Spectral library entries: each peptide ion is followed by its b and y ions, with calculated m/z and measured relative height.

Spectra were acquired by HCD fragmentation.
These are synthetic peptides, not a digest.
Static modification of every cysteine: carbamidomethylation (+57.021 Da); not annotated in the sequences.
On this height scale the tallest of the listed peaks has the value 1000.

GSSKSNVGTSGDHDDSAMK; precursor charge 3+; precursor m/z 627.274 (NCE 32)
* 145.061 -> 74 [b2+];
* 147.113 -> 1000 [y1+];
* 278.153 -> 635 [y2+];
* 402.171 -> 569 [y7++];
* 436.222 -> 593 [y4+];
* 531.711 -> 441 [y10++];
* 551.249 -> 234 [y5+];
* 561.263 -> 335 [b6+];
* 582.235 -> 224 [y11++];
* 610.746 -> 834 [y12++];
* 665.287 -> 141 [b14++];
* 666.276 -> 448 [y6+];
* 722.800 -> 326 [b15++];
* 760.818 -> 857 [y15++];
* 766.316 -> 362 [b16++];
* 801.835 -> 303 [b17++];
* 803.335 -> 414 [y7+];
* 868.381 -> 157 [y17++];
* 918.362 -> 283 [y8+];
* 975.384 -> 420 [y9+];
* 1062.416 -> 630 [y10+];
* 1163.463 -> 231 [y11+];
* 1220.485 -> 684 [y12+]

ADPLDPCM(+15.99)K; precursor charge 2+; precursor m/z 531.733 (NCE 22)
* 147.113 -> 1 [y1+];
* 187.071 -> 36 [b2+];
* 284.124 -> 15 [b3+];
* 294.148 -> 1 [y2+];
* 390.175 -> 1 [y6++];
* 397.208 -> 14 [b4+];
* 438.701 -> 1000 [y7++];
* 496.215 -> 31 [y8++];
* 512.235 -> 18 [b5+];
* 551.232 -> 76 [y4+];
* 666.259 -> 60 [y5+];
* 779.343 -> 18 [y6+];
* 876.395 -> 65 [y7+];
* 916.354 -> 3 [b8+]

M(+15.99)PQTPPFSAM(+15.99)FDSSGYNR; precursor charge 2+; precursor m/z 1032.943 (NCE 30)
* 175.119 -> 42 [y1+];
* 245.095 -> 185 [b2+];
* 289.162 -> 18 [y2+];
* 373.154 -> 226 [b3+];
* 474.202 -> 284 [b4+];
* 509.247 -> 40 [y4+];
* 596.279 -> 42 [y5+];
* 683.311 -> 329 [y6+];
* 747.820 -> 92 [y13++];
* 796.346 -> 1000 [y14++];
* 798.338 -> 52 [y7+];
* 846.870 -> 56 [y15++];
* 945.406 -> 99 [y8+];
* 959.425 -> 45 [y17++];
* 1092.442 -> 56 [y9+];
* 1163.479 -> 76 [y10+];
* 1250.511 -> 98 [y11+];
* 1397.579 -> 36 [y12+];
* 1494.632 -> 93 [y13+];
* 1591.685 -> 412 [y14+];
* 1692.732 -> 81 [y15+]

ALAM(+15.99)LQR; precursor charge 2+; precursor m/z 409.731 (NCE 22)
* 175.119 -> 62 [y1+];
* 185.128 -> 413 [b2+];
* 256.166 -> 72 [b3+];
* 282.152 -> 23 [y4++];
* 303.178 -> 74 [y2+];
* 317.671 -> 346 [y5++];
* 374.213 -> 211 [y6++];
* 403.201 -> 38 [b4+];
* 416.262 -> 153 [y3+];
* 516.285 -> 16 [b5+];
* 563.297 -> 209 [y4+];
* 634.334 -> 1000 [y5+];
* 644.344 -> 12 [b6+];
* 747.418 -> 22 [y6+]

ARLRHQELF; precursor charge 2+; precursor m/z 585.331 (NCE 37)
* 166.086 -> 469 [y1+];
* 228.146 -> 210 [b2+];
* 317.698 -> 510 [b5++];
* 446.249 -> 1000 [b7++];
* 497.331 -> 290 [b4+];
* 502.791 -> 221 [b8++];
* 829.432 -> 208 [y6+];
* 942.516 -> 330 [y7+]

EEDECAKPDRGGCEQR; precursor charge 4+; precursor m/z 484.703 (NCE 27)
* 175.119 -> 5 [y1+];
* 259.092 -> 8 [b2+];
* 303.178 -> 34 [y2+];
* 358.830 -> 32 [y9+++];
* 401.528 -> 31 [y10+++];
* 425.207 -> 36 [y11+++];
* 431.701 -> 27 [y7++];
* 478.551 -> 280 [y12+++];
* 480.192 -> 19 [b8++];
* 489.215 -> 13 [y8++];
* 521.565 -> 192 [y13+++];
* 537.741 -> 373 [y9++];
* 559.907 -> 1000 [y14+++];
* 592.251 -> 3 [y4+];
* 601.788 -> 28 [y10++];
* 602.921 -> 65 [y15+++];
* 637.307 -> 39 [y11++];
* 706.294 -> 4 [y6+];
* 717.322 -> 28 [y12++];
* 752.793 -> 3 [b13++]

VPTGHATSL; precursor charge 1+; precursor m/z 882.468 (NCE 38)
* 197.128 -> 260 [b2+];
* 219.134 -> 213 [y2+];
* 355.198 -> 267 [b4+];
* 492.257 -> 1000 [b5+];
* 528.278 -> 290 [y5+];
* 563.294 -> 640 [b6+];
* 585.299 -> 237 [y6+];
* 783.400 -> 503 [y8+]

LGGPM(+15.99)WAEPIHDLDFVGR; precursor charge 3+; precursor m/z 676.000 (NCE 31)
* 171.113 -> 159 [b2+];
* 175.119 -> 93 [y1+];
* 228.134 -> 99 [b3+];
* 232.140 -> 79 [y2+];
* 331.209 -> 34 [y3+];
* 472.222 -> 76 [b5+];
* 478.277 -> 305 [y4+];
* 479.741 -> 912 [y8++];
* 536.283 -> 46 [y9++];
* 584.809 -> 964 [y10++];
* 593.304 -> 255 [y5+];
* 603.292 -> 39 [b11++];
* 649.330 -> 237 [y11++];
* 658.302 -> 101 [b6+];
* 660.806 -> 32 [b12++];
* 684.849 -> 728 [y12++];
* 706.388 -> 276 [y6+];
* 729.339 -> 46 [b7+];
* 777.889 -> 1000 [y13++];
* 821.415 -> 486 [y7+];
* 851.406 -> 285 [y14++];
* 858.381 -> 96 [b8+];
* 899.933 -> 84 [y15++];
* 928.443 -> 62 [y16++];
* 956.954 -> 305 [y17++];
* 958.474 -> 303 [y8+];
* 1068.518 -> 34 [b10+];
* 1071.558 -> 59 [y9+];
* 1168.611 -> 218 [y10+];
* 1297.654 -> 38 [y11+];
* 1368.691 -> 37 [y12+]

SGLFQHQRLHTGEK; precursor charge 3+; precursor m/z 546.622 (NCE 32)
* 145.061 -> 86 [b2+];
* 147.113 -> 177 [y1+];
* 258.145 -> 232 [b3+];
* 333.177 -> 67 [y3+];
* 405.213 -> 36 [b4+];
* 420.738 -> 39 [y7++];
* 434.225 -> 133 [y4+];
* 477.749 -> 43 [b8++];
* 484.767 -> 118 [y8++];
* 533.272 -> 8 [b5+];
* 534.291 -> 26 [b9++];
* 553.297 -> 415 [y9++];
* 571.283 -> 48 [y5+];
* 602.820 -> 43 [b10++];
* 617.326 -> 263 [y10++];
* 653.344 -> 17 [b11++];
* 670.331 -> 32 [b6+];
* 681.855 -> 195 [b12++];
* 684.367 -> 26 [y6+];
* 690.860 -> 1000 [y11++];
* 746.376 -> 130 [b13++];
* 747.402 -> 221 [y12++];
* 775.913 -> 157 [y13++];
* 798.389 -> 8 [b7+];
* 954.490 -> 12 [b8+];
* 968.527 -> 41 [y8+];
* 1067.574 -> 9 [b9+];
* 1105.586 -> 45 [y9+]